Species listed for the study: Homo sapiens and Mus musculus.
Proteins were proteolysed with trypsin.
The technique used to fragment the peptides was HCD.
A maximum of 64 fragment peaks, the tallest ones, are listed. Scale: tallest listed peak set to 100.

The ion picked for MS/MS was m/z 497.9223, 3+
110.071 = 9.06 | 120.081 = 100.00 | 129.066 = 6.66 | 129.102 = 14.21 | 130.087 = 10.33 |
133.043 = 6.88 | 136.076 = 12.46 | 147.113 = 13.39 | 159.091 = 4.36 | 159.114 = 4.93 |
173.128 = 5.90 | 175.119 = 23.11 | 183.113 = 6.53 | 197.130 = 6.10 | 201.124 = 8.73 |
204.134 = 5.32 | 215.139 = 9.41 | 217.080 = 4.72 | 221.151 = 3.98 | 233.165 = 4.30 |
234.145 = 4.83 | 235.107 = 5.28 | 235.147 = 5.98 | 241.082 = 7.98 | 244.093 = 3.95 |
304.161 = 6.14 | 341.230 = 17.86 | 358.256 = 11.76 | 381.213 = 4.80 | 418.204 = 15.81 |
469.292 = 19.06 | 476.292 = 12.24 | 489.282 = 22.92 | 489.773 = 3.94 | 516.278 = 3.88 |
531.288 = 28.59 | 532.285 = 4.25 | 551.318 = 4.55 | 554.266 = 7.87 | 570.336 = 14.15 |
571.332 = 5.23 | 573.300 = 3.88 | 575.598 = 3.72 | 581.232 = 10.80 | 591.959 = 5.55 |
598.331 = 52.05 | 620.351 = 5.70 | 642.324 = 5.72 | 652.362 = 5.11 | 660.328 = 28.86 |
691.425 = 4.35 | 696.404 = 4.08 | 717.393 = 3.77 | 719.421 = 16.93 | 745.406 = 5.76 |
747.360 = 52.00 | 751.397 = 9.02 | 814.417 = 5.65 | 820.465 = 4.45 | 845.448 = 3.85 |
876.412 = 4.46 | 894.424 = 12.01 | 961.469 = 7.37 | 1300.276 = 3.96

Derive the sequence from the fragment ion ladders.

With a charge of 3+, the precursor at m/z 497.9223 amounts to 1490.745 Da as a neutral molecule.

In the y series, reading runs from the C-terminus and begins at water plus a proton (19.018):
y1 175.119: +156.101 = R
y2 304.161: +129.042 = E
y3 418.204: +114.043 = N
y4 531.288: +113.084 = L/I
y5 660.328: +129.040 = E
y6 747.360: +87.032 = S
y7 894.424: +147.064 = F
Intact peptide (MH+) less the final y ion: 597.33 = a gap (residues unknown)

In the b series, reading runs from the N-terminus and begins at a proton (1.007):
b? 341.230: +340.223 = a gap (residues unknown)
b? 469.292: +128.062 = Q
b? 598.331: +129.039 = E
b? 745.406: +147.075 = F
b? 961.469: +216.063 = a mass that would fit D + T, or E + S

What the steps support is [340.223 Da]QEFSELNER; they leave the rest open. Read L as L or I.

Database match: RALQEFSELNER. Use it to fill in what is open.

340.223: RAL, 340.222 by calculation
Its calculated mass is 1490.748 Da, and the precursor gives 1490.745.

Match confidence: firm
Peak identities: 175.119 -> y1; 304.161 -> y2; 418.204 -> y3; 531.288 -> y4; 660.328 -> y5; 747.360 -> y6; 894.424 -> y7; 341.230 -> b3; 469.292 -> b4; 235.147 -> b4(2+); 598.331 -> b5; 745.406 -> b6; 961.469 -> b8; 642.324 -> y5-H2O; 876.412 -> y7-H2O; 814.417 -> b7-H2O; 570.336 -> a5; 217.080 -> int SE; 235.107 -> int FS; 244.093 -> int NE; 120.081 -> imm(F)